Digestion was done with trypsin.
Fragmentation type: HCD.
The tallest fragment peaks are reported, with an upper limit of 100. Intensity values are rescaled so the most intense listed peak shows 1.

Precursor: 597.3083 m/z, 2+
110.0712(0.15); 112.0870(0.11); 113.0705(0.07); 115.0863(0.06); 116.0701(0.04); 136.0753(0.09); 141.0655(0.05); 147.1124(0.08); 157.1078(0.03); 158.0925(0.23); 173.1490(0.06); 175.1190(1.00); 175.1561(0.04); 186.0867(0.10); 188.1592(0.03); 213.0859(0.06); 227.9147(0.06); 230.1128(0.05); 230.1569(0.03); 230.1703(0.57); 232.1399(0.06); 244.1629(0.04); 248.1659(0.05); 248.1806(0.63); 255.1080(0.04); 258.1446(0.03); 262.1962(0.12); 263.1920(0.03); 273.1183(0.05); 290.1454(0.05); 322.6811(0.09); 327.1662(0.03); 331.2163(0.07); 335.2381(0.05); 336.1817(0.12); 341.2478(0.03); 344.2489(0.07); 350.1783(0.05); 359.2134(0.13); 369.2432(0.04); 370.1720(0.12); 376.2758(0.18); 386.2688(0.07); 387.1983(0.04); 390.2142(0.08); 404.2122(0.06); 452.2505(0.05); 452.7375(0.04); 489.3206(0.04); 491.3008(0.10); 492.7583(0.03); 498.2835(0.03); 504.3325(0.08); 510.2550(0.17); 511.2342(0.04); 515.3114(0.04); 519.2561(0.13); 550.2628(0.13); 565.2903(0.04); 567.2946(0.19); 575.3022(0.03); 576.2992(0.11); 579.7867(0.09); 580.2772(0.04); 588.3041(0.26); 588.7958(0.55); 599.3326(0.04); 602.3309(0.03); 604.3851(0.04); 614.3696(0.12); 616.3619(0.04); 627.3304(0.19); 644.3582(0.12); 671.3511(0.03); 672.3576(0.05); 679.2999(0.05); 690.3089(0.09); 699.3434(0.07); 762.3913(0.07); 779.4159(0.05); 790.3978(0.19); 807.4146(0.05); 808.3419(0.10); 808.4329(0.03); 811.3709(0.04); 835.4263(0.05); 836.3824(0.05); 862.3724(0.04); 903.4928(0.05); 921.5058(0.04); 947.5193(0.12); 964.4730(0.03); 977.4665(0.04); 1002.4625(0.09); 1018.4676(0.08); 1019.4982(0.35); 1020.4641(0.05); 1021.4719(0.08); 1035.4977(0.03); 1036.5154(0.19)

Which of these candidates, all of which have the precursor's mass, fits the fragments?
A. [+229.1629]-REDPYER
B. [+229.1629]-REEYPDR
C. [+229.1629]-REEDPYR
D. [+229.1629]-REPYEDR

B, [+229.1629]-REEYPDR. In terms of matched b and y ions, the counts are 7 for A, 14 for B, 9 for C and 9 for D.

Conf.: 99%
Fragment ions:
* 175.1190 = y1
* 290.1454 = y2
* 387.1983 = y3
* 550.2628 = y4
* 679.2999 = y5
* 808.3419 = y6
* 386.2688 = b1
* 515.3114 = b2
* 644.3582 = b3
* 807.4146 = b4
* 404.2122 = b4++
* 452.7375 = b5++
* 1019.4982 = b6
* 510.2550 = b6++
* 157.1078 = y1-H2O
* 158.0925 = y1-NH3
* 273.1183 = y2-NH3
* 370.1720 = y3-NH3
* 498.2835 = b2-NH3
* 627.3304 = b3-NH3
* 790.3978 = b4-NH3
* 1002.4625 = b6-NH3
* 616.3619 = a3
* 588.3041 = parent-H2O++
* 588.7958 = parent-NH3++
* 213.0859 = internal PD
* 112.0870 = immonium R-NH3
* 136.0753 = immonium Y
* 230.1703 = whole tag